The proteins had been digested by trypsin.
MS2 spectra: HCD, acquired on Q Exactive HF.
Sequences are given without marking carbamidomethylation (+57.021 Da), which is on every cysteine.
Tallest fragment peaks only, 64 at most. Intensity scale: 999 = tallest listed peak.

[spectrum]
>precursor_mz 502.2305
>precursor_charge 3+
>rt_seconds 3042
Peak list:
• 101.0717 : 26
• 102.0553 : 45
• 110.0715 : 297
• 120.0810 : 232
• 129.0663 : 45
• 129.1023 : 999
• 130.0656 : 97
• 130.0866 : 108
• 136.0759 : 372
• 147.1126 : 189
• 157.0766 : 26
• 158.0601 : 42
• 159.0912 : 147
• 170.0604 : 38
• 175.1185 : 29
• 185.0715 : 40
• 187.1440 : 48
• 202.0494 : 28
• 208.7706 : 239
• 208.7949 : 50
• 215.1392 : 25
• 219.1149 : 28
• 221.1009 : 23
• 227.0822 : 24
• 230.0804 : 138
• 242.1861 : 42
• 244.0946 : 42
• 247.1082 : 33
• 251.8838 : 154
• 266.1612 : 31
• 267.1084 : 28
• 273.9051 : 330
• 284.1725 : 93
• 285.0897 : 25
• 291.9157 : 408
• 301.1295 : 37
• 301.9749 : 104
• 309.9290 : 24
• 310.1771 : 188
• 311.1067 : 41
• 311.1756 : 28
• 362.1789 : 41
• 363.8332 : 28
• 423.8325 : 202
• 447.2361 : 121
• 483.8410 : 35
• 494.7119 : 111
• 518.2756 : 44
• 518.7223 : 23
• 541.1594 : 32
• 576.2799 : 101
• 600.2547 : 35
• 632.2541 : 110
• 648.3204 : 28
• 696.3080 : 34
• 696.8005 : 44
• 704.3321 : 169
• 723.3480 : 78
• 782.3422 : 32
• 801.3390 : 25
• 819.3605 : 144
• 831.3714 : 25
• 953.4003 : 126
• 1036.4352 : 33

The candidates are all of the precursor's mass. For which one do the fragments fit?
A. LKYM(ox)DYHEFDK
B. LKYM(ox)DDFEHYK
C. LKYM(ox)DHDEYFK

B
Matched ions (b and y): 5 for A, 11 for B and 5 for C.

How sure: 99%
Identified fragments: 147.1126 -> y1, 310.1771 -> y2, 447.2361 -> y3, 576.2799 -> y4, 723.3480 -> y5, 362.1789 -> y5^2+, 953.4003 -> y7, 632.2541 -> y9^2+, 696.3080 -> y10^2+, 242.1861 -> b2, 782.3422 -> b6, 129.1023 -> y1-18, 130.0866 -> y1-17, 1036.4352 -> y8-64, 600.2547 -> y9-64^2+, 541.1594 -> internal YM(ox)DD, 102.0553 -> Imm-E, 110.0715 -> Imm-H, 120.0810 -> Imm-F, 136.0759 -> Imm-Y